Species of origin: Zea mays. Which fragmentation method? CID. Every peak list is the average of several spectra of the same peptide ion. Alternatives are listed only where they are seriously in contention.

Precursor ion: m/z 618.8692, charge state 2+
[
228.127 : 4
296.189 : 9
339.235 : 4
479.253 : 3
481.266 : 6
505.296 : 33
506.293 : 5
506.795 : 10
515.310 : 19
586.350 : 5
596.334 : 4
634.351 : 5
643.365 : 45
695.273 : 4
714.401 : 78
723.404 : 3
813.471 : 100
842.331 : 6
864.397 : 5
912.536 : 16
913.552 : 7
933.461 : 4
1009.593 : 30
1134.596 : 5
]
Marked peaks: y5 (515.310); y6 (586.350); y7 (643.365); y8 (714.401); y9 (813.471); y10 (912.536); y11 (1009.593); y11^2 (505.296); b2 (228.127); b5-NH3 (506.293); b7-NH3 (634.351); internal-PVV (296.189); y10 13C (913.552)
Suggested sequence: INPVVAGAPSLAK (0.99)
Intensity explained: 87% | Cleavages seen: 7 of 12 | Residues whose order the peaks leave open: I1-N2, P9-K13